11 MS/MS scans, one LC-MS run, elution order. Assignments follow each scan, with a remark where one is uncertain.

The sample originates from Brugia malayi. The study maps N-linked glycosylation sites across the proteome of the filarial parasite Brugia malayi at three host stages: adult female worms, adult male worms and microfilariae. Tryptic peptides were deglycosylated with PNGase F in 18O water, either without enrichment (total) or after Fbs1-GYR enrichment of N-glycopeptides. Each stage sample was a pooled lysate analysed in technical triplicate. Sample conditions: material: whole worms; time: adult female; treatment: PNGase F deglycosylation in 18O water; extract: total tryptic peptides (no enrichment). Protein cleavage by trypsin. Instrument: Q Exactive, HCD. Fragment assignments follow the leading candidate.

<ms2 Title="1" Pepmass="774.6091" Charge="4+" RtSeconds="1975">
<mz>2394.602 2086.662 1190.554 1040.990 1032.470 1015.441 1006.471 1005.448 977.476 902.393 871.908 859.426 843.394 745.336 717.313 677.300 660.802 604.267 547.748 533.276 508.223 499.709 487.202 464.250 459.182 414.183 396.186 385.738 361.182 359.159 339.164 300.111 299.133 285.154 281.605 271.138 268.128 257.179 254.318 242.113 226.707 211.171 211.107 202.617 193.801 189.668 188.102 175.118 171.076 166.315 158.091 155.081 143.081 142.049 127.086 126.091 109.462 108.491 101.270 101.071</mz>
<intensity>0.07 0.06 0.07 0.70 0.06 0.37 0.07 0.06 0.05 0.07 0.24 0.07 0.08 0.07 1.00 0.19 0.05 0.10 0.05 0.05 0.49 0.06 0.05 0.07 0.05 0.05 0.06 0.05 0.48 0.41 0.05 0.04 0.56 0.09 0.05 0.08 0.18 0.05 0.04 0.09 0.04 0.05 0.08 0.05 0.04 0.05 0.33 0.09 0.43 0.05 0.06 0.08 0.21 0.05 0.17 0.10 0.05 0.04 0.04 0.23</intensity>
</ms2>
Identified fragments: a2 101.07 | internal-PG-CO 127.09 | internal-GP(ox)-CO 143.08 | internal-PG 155.08 | y1-NH3 158.09 | internal-GP(ox) 171.08 | y1 175.12 | internal-P(ox)P 211.11 | b3 242.11 | internal-GP(ox)P 268.13 | internal-P(ox)GQ 299.13 | b4 339.16 | y7^2 359.16 | y3 361.18 | b5 396.19 | y8-H2O^2 414.18 | y4-NH3 459.18 | internal-PP(ox)GPV 464.25 | y10-NH3^2 499.71 | y10^2 508.22 | b12^2 547.75 | y6 604.27 | y14^2 677.30 | y7 717.31 | b17^2 745.34 | b19^2 843.39 | b20^2 871.91 | y9 902.39 | y10 1015.44 | b24-NH3^2 1032.47 | b24^2 1040.99
Peptide: AGP(ox)PGRP(ox)GNSGNAGPP(ox)GPVGP(ox)PGAP(ox)GQP(ox)GADGER (unlikely); AGP(ox)PGRP(ox)GNSGNAGP(ox)PGPVGPP(ox)GAP(ox)GQP(ox)GADGER (unlikely)
The site of the modification is ambiguous.

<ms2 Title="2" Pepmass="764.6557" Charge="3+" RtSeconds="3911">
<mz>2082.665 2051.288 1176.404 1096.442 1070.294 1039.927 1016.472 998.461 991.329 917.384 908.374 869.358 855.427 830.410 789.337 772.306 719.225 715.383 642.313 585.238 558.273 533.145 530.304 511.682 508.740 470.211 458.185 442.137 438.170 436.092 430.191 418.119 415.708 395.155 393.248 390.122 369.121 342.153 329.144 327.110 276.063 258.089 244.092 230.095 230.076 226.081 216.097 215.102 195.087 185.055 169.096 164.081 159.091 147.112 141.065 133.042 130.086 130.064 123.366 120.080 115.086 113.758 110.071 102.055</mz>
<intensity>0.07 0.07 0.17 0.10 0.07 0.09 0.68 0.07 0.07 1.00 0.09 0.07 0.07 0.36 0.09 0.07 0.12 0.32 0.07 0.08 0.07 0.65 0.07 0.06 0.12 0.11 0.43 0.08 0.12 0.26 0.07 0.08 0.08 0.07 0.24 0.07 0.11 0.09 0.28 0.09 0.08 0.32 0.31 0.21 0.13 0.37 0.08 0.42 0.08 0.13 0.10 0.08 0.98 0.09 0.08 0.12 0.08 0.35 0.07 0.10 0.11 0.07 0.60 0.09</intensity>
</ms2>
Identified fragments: imm. E 102.06 | imm. H 110.07 | imm. F 120.08 | y1-NH3 130.09 | imm. C(cam) 133.04 | y1 147.11 | imm. W 159.09 | internal-GH 195.09 | b2 215.10 | internal-NE-CO 216.10 | internal-NE-H2O 226.08 | internal-DN 230.08 | internal-PC(cam)-CO 230.10 | internal-NE 244.09 | internal-PC(cam) 258.09 | internal-C(cam)D 276.06 | b3 329.14 | internal-GHF 342.15 | y3 393.25 | y8^2 415.71 | internal-PC(cam)C(cam) 418.12 | a4 430.19 | internal-C(cam)C(cam)D 436.09 | b4 458.19 | y10^2 508.74 | y4 530.30 | internal-PC(cam)C(cam)D 533.15 | y11^2 558.27 | y12-H2O^2 642.31 | y7 715.38 | internal-PC(cam)C(cam)DW 719.23 | y8 830.41 | y16-H2O^2 908.37 | y16^2 917.38 | y10-H2O 998.46 | y10 1016.47 | y19^2 1096.44 | b9 1176.40
Peptide: VDNEPC(cam)C(cam)DWVGEN(deam)GAGHFVK selected as M+1 (probable)
Theoretical neutral mass: 2289.9419 Da

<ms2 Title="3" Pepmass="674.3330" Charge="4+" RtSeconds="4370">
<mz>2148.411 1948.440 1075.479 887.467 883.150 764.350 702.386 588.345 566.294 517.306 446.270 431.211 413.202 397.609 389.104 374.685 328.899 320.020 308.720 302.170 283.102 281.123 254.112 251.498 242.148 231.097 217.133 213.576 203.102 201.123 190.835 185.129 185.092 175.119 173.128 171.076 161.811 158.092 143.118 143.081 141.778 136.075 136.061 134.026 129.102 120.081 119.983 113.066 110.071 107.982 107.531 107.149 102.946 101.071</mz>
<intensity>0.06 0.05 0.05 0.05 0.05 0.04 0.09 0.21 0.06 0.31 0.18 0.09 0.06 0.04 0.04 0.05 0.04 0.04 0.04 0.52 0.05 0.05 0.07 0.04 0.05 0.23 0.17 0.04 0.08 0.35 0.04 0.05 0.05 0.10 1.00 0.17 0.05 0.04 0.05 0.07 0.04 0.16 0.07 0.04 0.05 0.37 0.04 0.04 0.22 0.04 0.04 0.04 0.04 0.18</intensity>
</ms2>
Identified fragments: imm. Q 101.07 | imm. H 110.07 | imm. F 120.08 | internal-AA 143.08 | y1-NH3 158.09 | a2 173.13 | y1 175.12 | internal-SP 185.09 | internal-AI 185.13 | b2 201.12 | internal-TE-CO 203.10 | internal-TE 231.10 | b3 302.17 | b4-H2O 413.20 | b4 431.21 | y4 446.27 | y5 517.31 | y11^2 566.29 | y6 588.35 | y7 702.39 | y9 887.47
Peptide: TVTEIGSSSLHSSGMSPFGQNAASAIR selected as M+2 (probable)
Theoretical neutral mass: 2691.2922 Da

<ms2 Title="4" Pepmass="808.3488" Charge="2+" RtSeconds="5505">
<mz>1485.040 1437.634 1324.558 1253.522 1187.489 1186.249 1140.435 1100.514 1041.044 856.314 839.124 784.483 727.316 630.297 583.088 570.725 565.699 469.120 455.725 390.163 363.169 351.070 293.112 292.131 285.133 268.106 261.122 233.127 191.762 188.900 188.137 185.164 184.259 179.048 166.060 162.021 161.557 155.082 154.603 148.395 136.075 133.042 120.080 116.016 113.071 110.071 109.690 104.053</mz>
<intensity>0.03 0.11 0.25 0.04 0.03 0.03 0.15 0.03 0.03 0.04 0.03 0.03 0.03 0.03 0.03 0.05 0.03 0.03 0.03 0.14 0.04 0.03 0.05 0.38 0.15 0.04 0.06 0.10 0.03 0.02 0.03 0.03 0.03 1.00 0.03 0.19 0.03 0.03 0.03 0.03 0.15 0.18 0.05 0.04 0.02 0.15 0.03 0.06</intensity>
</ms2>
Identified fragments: imm. M 104.05 | imm. H 110.07 | imm. F 120.08 | imm. C(cam) 133.04 | imm. Y 136.08 | y1 179.05 | internal-PY-CO 233.13 | internal-PY 261.12 | b2 285.13 | y2 292.13 | internal-YE 293.11 | y3 363.17 | internal-PYE 390.16 | b9^2 570.73 | b9 1140.44 | b10 1253.52 | b11 1324.56 | b12 1437.63
Peptide: FHPYEYGMDLALC(cam) (likely)

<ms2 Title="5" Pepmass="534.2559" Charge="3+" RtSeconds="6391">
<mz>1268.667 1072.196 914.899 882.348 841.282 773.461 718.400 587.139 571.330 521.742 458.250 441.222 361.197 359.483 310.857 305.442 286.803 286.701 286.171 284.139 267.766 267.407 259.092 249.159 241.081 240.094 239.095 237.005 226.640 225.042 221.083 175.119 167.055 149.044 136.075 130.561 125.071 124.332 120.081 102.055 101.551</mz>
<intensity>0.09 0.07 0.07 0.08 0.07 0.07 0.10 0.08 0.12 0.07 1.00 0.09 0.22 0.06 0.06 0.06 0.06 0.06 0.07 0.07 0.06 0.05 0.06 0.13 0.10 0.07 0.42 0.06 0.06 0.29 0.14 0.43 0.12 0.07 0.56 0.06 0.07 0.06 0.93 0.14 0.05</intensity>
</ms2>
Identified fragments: imm. E 102.06 | imm. F 120.08 | imm. Y 136.08 | y1 175.12 | internal-EE-H2O 241.08 | a2 249.16 | internal-EE 259.09 | internal-PW 284.14 | y4^2 286.17 | y2 361.20 | y3-NH3 441.22 | y3 458.25 | y4 571.33 | y5 718.40 | b7 882.35
Peptide: YLSMEEEFLPWR selected as M+1 (probable)
Theoretical neutral mass: 1598.7439 Da

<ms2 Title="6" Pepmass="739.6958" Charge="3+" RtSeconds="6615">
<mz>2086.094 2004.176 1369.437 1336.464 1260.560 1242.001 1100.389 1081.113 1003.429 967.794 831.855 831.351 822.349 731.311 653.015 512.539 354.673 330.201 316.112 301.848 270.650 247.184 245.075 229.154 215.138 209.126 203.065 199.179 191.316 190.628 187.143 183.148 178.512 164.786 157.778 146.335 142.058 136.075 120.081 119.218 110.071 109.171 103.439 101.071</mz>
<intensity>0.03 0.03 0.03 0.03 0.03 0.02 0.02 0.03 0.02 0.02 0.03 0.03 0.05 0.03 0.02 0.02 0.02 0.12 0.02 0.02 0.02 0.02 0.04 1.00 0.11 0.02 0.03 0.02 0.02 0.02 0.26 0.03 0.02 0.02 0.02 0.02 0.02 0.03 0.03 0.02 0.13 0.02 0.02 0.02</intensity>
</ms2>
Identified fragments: imm. H 110.07 | imm. Y 136.08 | a2 187.14 | internal-SD 203.07 | b2 215.14 | y2 229.15 | internal-DE 245.08 | internal-DEA 316.11 | y3 330.20 | b13^2 731.31 | b15-H2O^2 822.35 | b15^2 831.35 | b15^2+i 831.86
Peptide: TIDGYHWEGSISDEALITPL (probable)
Theoretical neutral mass: 2216.0637 Da

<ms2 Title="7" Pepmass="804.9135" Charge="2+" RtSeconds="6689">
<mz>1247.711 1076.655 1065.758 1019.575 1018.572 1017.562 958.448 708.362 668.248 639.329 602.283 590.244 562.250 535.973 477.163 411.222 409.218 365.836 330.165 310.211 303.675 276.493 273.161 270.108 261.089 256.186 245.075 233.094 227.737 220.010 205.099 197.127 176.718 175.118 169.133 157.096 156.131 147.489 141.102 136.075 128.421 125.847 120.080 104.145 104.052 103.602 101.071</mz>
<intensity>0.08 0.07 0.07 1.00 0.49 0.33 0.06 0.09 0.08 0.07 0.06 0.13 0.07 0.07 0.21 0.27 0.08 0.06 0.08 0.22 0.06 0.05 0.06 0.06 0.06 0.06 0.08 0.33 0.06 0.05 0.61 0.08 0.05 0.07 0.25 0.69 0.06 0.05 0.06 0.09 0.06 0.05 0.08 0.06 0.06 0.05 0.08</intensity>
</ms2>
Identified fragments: imm. M 104.05 | imm. F 120.08 | y1 175.12 | a2 205.10 | b2 233.09 | internal-LPV 310.21 | y3 409.22 | y7^2 411.22 | b4 477.16 | a5 562.25 | b5 590.24 | y6 708.36 | y9 1017.56 | y9+i 1018.57 | y9+2i 1019.58
Peptide: TMEDLPVLAIDSFR selected as M+2 (confident)
Theoretical neutral mass: 1605.8072 Da

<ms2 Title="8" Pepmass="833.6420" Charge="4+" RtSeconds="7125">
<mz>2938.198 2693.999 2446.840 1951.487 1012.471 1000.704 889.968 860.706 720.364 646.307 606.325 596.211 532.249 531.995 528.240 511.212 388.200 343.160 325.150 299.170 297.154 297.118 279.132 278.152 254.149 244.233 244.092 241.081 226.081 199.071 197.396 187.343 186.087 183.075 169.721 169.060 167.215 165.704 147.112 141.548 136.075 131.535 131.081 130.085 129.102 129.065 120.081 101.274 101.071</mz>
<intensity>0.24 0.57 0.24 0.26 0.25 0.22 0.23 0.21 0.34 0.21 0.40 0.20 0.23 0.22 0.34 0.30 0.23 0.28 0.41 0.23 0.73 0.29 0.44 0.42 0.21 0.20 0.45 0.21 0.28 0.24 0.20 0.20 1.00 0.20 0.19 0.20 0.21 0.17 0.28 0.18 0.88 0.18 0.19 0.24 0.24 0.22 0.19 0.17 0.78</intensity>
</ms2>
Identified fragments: imm. Q 101.07 | y1-H2O 129.10 | y1-NH3 130.09 | imm. Y 136.08 | y1 147.11 | b2-H2O 226.08 | b2 244.09 | y2 278.15 | internal-ANL 299.17 | b3-H2O 325.15 | b3 343.16 | y3-H2O 388.20 | b5-NH3 511.21 | b5 528.24 | y5 606.33 | y6 720.36 | y8 1012.47
Peptide: ENVANLQSDLSAAQGQIYSAEEEYNSLQMK selected as M+1 (probable)
Theoretical neutral mass: 3329.5358 Da

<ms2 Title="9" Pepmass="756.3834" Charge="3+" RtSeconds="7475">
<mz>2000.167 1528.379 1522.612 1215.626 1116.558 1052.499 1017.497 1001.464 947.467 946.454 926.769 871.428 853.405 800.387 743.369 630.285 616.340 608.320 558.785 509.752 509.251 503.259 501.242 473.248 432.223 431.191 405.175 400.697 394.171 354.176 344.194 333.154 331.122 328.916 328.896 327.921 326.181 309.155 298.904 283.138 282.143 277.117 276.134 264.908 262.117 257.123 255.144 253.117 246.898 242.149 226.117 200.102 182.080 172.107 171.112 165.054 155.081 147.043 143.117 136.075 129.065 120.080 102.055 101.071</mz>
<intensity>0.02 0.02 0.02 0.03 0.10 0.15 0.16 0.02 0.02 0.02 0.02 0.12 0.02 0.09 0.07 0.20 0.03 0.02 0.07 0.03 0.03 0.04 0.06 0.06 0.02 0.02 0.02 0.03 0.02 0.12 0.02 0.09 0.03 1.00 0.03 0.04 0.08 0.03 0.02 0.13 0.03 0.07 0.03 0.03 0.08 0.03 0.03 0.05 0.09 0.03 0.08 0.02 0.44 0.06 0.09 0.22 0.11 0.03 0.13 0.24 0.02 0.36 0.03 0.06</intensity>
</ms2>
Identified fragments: imm. Q 101.07 | imm. E 102.06 | imm. F 120.08 | imm. Y 136.08 | a2 143.12 | b2 171.11 | y1 182.08 | internal-AGA 200.10 | internal-PGA 226.12 | internal-IGA 242.15 | y2 253.12 | internal-GAGA 257.12 | internal-GAF 276.13 | internal-PGAG 283.14 | internal-SDQ 331.12 | internal-FNA 333.15 | internal-PGAGA 354.18 | internal-GAFE 405.18 | b4 432.22 | internal-PGAGAF 501.24 | b5 503.26 | b6 616.34 | b8-H2O 800.39 | b9 946.45 | b10 1017.50 | y11 1052.50 | b11 1116.56 | b12 1215.63
Peptide: AVFNALSDQAVVPGAGAFEIGAY (probable)
Theoretical neutral mass: 2266.1270 Da

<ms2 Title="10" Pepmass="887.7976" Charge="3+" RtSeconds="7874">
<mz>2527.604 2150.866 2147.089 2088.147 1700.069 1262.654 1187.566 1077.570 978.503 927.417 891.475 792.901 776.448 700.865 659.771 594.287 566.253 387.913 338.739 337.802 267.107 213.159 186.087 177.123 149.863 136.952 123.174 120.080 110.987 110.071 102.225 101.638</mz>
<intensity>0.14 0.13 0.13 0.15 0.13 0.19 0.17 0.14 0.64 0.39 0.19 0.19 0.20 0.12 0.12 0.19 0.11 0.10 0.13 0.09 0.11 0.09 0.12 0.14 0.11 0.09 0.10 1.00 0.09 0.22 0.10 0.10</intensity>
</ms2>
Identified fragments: imm. H 110.07 | imm. F 120.08 | b5 566.25 | b10^2 594.29 | b14^2 792.90 | b8 927.42 | b10 1187.57
Peptide: GLEHEFVDIFLVNAVSDSTQALVR selected as M+2 (possible)

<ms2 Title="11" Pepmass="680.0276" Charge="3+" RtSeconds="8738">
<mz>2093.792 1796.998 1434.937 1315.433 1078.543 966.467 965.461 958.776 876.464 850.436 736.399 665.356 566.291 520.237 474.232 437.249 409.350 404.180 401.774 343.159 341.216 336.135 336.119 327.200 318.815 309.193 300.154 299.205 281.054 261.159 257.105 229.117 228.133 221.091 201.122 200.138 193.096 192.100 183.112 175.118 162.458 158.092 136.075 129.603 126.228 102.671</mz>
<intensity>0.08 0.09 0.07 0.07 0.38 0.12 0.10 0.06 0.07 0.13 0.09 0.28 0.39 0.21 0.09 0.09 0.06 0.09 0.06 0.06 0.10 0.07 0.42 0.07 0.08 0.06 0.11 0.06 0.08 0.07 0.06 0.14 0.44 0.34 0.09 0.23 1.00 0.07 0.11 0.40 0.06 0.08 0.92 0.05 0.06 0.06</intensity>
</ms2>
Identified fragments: imm. Y 136.08 | y1-NH3 158.09 | y1 175.12 | a2 193.10 | internal-IN-CO 200.14 | internal-LD-CO 201.12 | b2 221.09 | internal-IN 228.13 | internal-LD 229.12 | internal-DAL 300.15 | internal-NLV 327.20 | b3 336.12 | internal-LIN 341.22 | internal-LDN 343.16 | y3 437.25 | y8-H2O^2 474.23 | b5 520.24 | y4 566.29 | y5 665.36 | y6 736.40 | y7 850.44 | y8 965.46 | y8+i 966.47 | y9 1078.54
Peptide: GYDALINLVLDNAVEYVR selected as M+1 (confident)
Theoretical neutral mass: 2036.0579 Da